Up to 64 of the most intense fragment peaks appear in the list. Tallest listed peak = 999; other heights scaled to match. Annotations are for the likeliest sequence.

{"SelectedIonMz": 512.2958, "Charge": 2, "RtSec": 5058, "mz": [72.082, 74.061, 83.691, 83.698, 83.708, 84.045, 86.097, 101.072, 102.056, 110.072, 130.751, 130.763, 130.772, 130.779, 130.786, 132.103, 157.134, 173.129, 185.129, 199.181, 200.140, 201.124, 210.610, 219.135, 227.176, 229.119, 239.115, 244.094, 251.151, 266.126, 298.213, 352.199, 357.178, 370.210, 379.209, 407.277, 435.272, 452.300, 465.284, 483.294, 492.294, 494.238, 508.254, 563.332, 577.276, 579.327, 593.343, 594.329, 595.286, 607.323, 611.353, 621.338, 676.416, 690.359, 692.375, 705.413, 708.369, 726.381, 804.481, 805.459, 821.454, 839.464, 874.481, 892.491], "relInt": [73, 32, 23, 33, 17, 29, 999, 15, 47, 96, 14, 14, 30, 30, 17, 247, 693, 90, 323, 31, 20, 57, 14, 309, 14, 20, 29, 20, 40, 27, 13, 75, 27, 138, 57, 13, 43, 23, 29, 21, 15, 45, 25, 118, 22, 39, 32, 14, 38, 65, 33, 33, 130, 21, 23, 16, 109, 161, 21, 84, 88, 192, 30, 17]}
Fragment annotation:
132.10,y1 +L
219.14,y2 +S
726.38,y6
839.46,y7 +L
185.13,b2 +AL
298.21,b3 +L
435.27,b4 +H
563.33,b5 +Q
676.42,b6 +L
805.46,b7 +E
892.49,b8 +S
201.12,y2-H2O
708.37,y6-H2O
821.45,y7-H2O
874.48,b8-H2O
157.13,a2
407.28,a4
199.18,int. LL-CO
227.18,int. LL
251.15,int. LH
266.13,int. HQ
379.21,int. LHQ
492.29,int. LLHQ
508.25,int. HQLE
84.05,imm(E-H2O)
86.10,imm(L/I)
101.07,imm(Q)
102.06,imm(E)
110.07,imm(H)
Peptide: ALLHQLESL
Est. probability: 90%
Also possible: ALLDQLHTL, 5%
Modifications: none | Monoisotopic mass: 1022.5760 Da | Precursor mass error: +1.0 ppm | Explained intensity: 77% | Measured neutral mass: 1022.577 Da | Order not shown by the fragments: A1-L2

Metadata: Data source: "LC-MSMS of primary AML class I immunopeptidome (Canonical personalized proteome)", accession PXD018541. Sample organism: Homo sapiens. Sample conditions: material: leukemic blasts; clinical group: acute myeloid leukemia; extract: MHC class I peptides. These peptides were analyzed without prior protease digestion. Instrument for these spectra: Q Exactive HF.